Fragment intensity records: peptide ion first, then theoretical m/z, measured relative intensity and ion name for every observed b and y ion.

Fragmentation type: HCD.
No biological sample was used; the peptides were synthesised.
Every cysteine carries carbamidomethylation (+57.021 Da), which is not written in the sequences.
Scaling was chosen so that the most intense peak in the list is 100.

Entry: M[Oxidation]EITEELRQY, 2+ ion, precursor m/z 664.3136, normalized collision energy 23
-----
182.081(5.0%) (y1),
277.085(45.0%) (b2),
310.140(8.0%) (y2),
390.169(51.0%) (b3),
466.241(21.0%) (y3),
491.217(10.0%) (b4),
509.747(5.0%) (b8²⁺),
526.275(2.0%) (y8²⁺),
573.777(21.0%) (b9²⁺),
579.325(14.0%) (y4),
620.260(5.0%) (b5),
708.367(16.0%) (y5),
749.302(7.0%) (b6),
837.410(30.0%) (y6),
862.386(6.0%) (b7),
938.458(100.0%) (y7),
1018.487(14.0%) (b8),
1051.542(45.0%) (y8),
1180.584(4.0%) (y9)
-----

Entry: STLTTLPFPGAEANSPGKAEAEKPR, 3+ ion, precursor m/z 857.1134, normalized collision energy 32
-----
189.087(4.0%) (b2),
272.172(5.0%) (y2),
302.171(3.0%) (b3),
400.267(6.0%) (y3),
403.219(4.0%) (b4),
504.266(2.0%) (b5),
529.309(1.0%) (y4),
541.801(2.0%) (y10²⁺),
600.346(6.0%) (y5),
617.350(2.0%) (b6),
642.339(1.0%) (y12²⁺),
677.857(2.0%) (y13²⁺),
729.389(2.0%) (y6),
742.379(2.0%) (y14²⁺),
777.897(2.0%) (y15²⁺),
800.426(5.0%) (y7),
806.408(3.0%) (y16²⁺),
854.934(100.0%) (y17²⁺),
928.469(13.0%) (y18²⁺),
976.995(82.0%) (y19²⁺),
985.543(1.0%) (y9),
1033.537(9.0%) (y20²⁺),
1082.595(15.0%) (y10),
1084.061(4.0%) (y21²⁺),
1134.585(4.0%) (y22²⁺),
1169.627(6.0%) (y11),
1283.670(5.0%) (y12),
1354.707(6.0%) (y13),
1483.750(3.0%) (y14),
1554.787(1.0%) (y15),
1611.808(1.0%) (y16),
1708.861(4.0%) (y17)
-----

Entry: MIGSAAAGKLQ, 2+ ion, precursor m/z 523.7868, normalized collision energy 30
-----
147.076(10.0%) (y1),
245.132(47.0%) (b2),
260.160(7.0%) (y2),
302.153(15.0%) (b3),
388.255(6.0%) (y3),
389.185(6.0%) (b4),
445.277(28.0%) (y4),
458.267(4.0%) (y10²⁺),
460.222(3.0%) (b5),
516.314(33.0%) (y5),
531.260(2.0%) (b6),
587.351(39.0%) (y6),
602.297(1.0%) (b7),
658.388(23.0%) (y7),
745.420(11.0%) (y8),
787.413(1.0%) (b9),
802.442(100.0%) (y9),
900.497(4.0%) (b10),
915.526(7.0%) (y10)
-----

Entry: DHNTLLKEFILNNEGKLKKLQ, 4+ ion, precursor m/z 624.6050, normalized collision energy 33
-----
147.076(59.0%) (y1),
184.072(1.0%) (b3²⁺),
253.093(100.0%) (b2),
260.160(22.0%) (y2),
315.221(2.0%) (y5²⁺),
353.217(2.0%) (y9³⁺),
367.136(17.0%) (b3),
379.268(4.0%) (y6²⁺),
388.255(21.0%) (y3),
407.779(21.0%) (y7²⁺),
411.727(1.0%) (b7²⁺),
468.184(32.0%) (b4),
472.300(2.0%) (y8²⁺),
476.248(28.0%) (b8²⁺),
516.350(15.0%) (y4),
529.322(8.0%) (y9²⁺),
549.783(14.0%) (b9²⁺),
558.658(2.0%) (y14³⁺),
581.268(39.0%) (b5),
586.343(26.0%) (y10²⁺),
601.356(14.0%) (y15³⁺),
606.325(9.0%) (b10²⁺),
629.434(15.0%) (y5),
639.051(2.0%) (y16³⁺),
642.885(53.0%) (y11²⁺),
662.867(2.0%) (b11²⁺),
676.745(1.0%) (y17³⁺),
694.352(33.0%) (b6),
699.427(30.0%) (y12²⁺),
710.428(4.0%) (y18³⁺),
719.888(2.0%) (b12²⁺),
746.086(2.0%) (b19³⁺),
748.442(12.0%) (y19³⁺),
757.529(2.0%) (y6),
772.962(29.0%) (y13²⁺),
776.910(1.0%) (b13²⁺),
783.781(2.0%) (b20³⁺),
814.551(11.0%) (y7),
822.447(3.0%) (b7),
837.483(22.0%) (y14²⁺),
841.431(2.0%) (b14²⁺),
901.530(7.0%) (y15²⁺),
943.594(2.0%) (y8),
951.489(2.0%) (b8),
958.072(2.0%) (y16²⁺),
1057.636(3.0%) (y9),
1098.558(2.0%) (b9),
1171.679(3.0%) (y10),
1284.763(2.0%) (y11)
-----

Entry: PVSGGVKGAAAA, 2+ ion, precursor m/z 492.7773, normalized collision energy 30
-----
161.092(13.0%) (y2),
197.128(57.0%) (b2),
232.129(2.0%) (y3),
284.160(11.0%) (b3),
341.182(3.0%) (b4),
377.216(3.0%) (b9²⁺),
398.203(3.0%) (b5),
412.735(6.0%) (b10²⁺),
448.253(11.0%) (b11²⁺),
488.283(10.0%) (y6),
497.272(9.0%) (b6),
587.351(1.0%) (y7),
625.367(4.0%) (b7),
644.373(4.0%) (y8),
682.388(2.0%) (b8),
701.394(12.0%) (y9),
753.425(6.0%) (b9),
788.426(100.0%) (y10),
824.462(14.0%) (b10),
887.495(18.0%) (y11),
895.500(3.0%) (b11)
-----

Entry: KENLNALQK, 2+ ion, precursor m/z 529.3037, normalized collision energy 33
-----
147.113(100.0%) (y1),
230.150(5.9%) (y4²⁺),
258.145(88.3%) (b2),
275.171(43.2%) (y2),
372.188(7.8%) (b3),
388.255(21.6%) (y3),
459.293(15.7%) (y4),
485.272(7.8%) (b4),
573.336(31.4%) (y5),
599.315(9.8%) (b5),
670.352(51.0%) (b6),
686.420(15.7%) (y6),
783.436(58.9%) (b7),
800.462(53.0%) (y7),
911.495(31.4%) (b8),
929.505(70.6%) (y8)
-----

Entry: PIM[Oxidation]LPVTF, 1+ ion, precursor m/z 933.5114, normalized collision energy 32
-----
211.144(12.0%) (b2),
267.134(9.0%) (y2),
358.180(100.0%) (b3),
463.255(22.0%) (y4),
471.264(29.0%) (b4),
568.316(4.0%) (b5),
576.339(6.0%) (y5),
667.385(5.0%) (b6),
768.432(3.0%) (b7)
-----

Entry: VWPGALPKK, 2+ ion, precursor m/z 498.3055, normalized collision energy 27
-----
147.113(2.0%) (y1),
286.155(40.0%) (b2),
355.732(63.0%) (y7²⁺),
372.261(8.0%) (y3),
448.771(6.0%) (y8²⁺),
613.403(4.0%) (y6),
710.456(100.0%) (y7)
-----

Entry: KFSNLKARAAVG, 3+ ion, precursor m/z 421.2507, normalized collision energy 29
-----
175.108(7.0%) (y2),
276.171(2.0%) (b2),
336.711(5.0%) (y7²⁺),
393.253(5.0%) (y8²⁺),
450.275(7.0%) (y9²⁺),
473.283(7.0%) (y5),
477.246(3.0%) (b4),
493.791(31.0%) (y10²⁺),
508.804(1.0%) (b9²⁺),
544.320(74.0%) (y6),
567.325(100.0%) (y11²⁺),
590.330(6.0%) (b5),
593.856(6.0%) (b11²⁺),
672.415(22.0%) (y7),
785.499(4.0%) (y8),
899.542(3.0%) (y9)
-----

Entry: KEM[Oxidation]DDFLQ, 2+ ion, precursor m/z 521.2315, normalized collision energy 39
-----
147.076(100.0%) (y1),
258.145(4.0%) (b2),
260.160(8.0%) (y2),
520.207(10.0%) (b4),
635.234(23.0%) (b5),
782.303(16.0%) (b6),
895.387(3.0%) (b7)
-----

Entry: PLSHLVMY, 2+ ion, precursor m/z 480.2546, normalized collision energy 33
-----
182.081(56.0%) (y1),
211.144(5.0%) (b2),
218.121(5.0%) (b4²⁺),
274.663(47.0%) (b5²⁺),
298.176(4.0%) (b3),
313.122(34.0%) (y2),
324.197(31.0%) (b6²⁺),
389.718(2.0%) (b7²⁺),
435.235(76.0%) (b4),
548.319(100.0%) (b5),
647.388(44.0%) (b6),
662.333(1.0%) (y5),
749.365(1.0%) (y6),
778.428(5.0%) (b7)
-----

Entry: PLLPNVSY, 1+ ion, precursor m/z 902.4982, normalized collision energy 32
-----
182.081(2.1%) (y1),
211.144(46.8%) (b2),
269.113(7.4%) (y2),
324.228(24.5%) (b3),
368.182(4.3%) (y3),
421.281(7.4%) (b4),
482.225(3.2%) (y4),
535.324(11.7%) (b5),
579.277(100.0%) (y5),
634.392(21.3%) (b6),
692.361(16.0%) (y6),
721.424(4.3%) (b7)
-----

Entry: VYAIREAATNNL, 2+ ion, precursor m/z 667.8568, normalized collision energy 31
-----
132.102(11.0%) (y1),
246.145(36.0%) (y2),
263.139(82.0%) (b2),
334.176(36.0%) (b3),
360.188(9.0%) (y3),
402.224(4.0%) (b7²⁺),
437.743(3.0%) (b8²⁺),
447.260(2.0%) (b4),
461.235(6.0%) (y4),
488.267(5.0%) (b9²⁺),
532.273(3.0%) (y5),
545.288(6.0%) (b10²⁺),
602.309(12.0%) (b11²⁺),
603.361(16.0%) (b5),
732.404(19.0%) (b6),
803.441(64.0%) (b7),
874.478(100.0%) (b8),
888.453(22.0%) (y8),
975.526(66.0%) (b9),
1001.537(20.0%) (y9),
1072.575(73.0%) (y10),
1089.569(92.0%) (b10),
1203.612(23.0%) (b11),
1235.638(10.0%) (y11)
-----

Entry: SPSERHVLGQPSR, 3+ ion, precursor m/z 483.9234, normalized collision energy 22
-----
347.667(25.0%) (b6²⁺),
359.204(50.0%) (y3),
397.201(100.0%) (b7²⁺),
453.743(100.0%) (b8²⁺),
544.284(100.0%) (y5),
546.283(50.0%) (b10²⁺),
633.339(100.0%) (y11²⁺),
657.368(75.0%) (y6),
694.327(50.0%) (b6)
-----